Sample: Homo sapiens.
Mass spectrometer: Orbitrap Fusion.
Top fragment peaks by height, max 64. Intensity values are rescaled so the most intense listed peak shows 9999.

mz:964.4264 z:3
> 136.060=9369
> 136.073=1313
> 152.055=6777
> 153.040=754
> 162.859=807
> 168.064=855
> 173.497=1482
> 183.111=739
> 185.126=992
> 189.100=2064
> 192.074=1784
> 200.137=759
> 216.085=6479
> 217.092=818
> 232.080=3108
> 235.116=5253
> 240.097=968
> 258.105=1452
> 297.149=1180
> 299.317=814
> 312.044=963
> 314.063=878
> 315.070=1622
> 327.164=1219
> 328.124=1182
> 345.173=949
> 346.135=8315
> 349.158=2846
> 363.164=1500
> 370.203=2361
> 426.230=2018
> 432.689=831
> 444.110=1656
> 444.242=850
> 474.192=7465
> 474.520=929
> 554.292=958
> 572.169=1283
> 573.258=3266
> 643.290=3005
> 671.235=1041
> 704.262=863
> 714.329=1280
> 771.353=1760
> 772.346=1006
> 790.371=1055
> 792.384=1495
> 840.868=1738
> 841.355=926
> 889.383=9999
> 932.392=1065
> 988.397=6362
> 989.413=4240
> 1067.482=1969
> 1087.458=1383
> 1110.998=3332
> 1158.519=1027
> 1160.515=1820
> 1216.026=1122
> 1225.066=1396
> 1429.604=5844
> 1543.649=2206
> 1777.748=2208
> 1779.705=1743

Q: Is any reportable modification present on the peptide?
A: Yes. To be listed: phosphorylation on S1, carbamidomethylation on C20 and a heavy SILAC label on R28.

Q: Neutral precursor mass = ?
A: 2890.257 Da; that is (m/z − 1.00728) times 3.

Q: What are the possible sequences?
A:
1) S(+79.97)FEQVSGVTVPHNPSSAVGC(+57.02)GAGTDANR(+10.01) - 99%

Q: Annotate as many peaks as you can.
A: 185.126 (y1+) | 217.092 (b2-H3PO4+) | 235.116 (int PH) | 240.097 (int EQ-H2O) | 258.105 (int EQ) | 315.070 (b2+) | 345.173 (int SGVT) | 346.135 (b3-H3PO4+) | 349.158 (y7-NH3++) | 370.203 (y3+) | 444.110 (b3+) | 474.192 (b4-H3PO4+) | 572.169 (b4+) | 573.258 (b5-H3PO4+) | 643.290 (y6+) | 671.235 (b5+) | 714.329 (y7+) | 771.353 (y8+) | 772.346 (y16++) | 840.868 (y17++) | 841.355 (y17++ 13C) | 889.383 (y18++) | 988.397 (y10+) | 989.413 (y20++) | 1067.482 (y22++) | 1087.458 (y11+) | 1110.998 (y23++) | 1158.519 (y12+) | 1160.515 (y24++) | 1216.026 (y25-NH3++) | 1429.604 (y15+) | 1543.649 (y16+) | 1777.748 (y18+)

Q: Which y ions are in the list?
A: y1, y3, y6, y7, y8, y10, y11, y12, y15, y16, y17, y18, y20, y22, y23 and y24.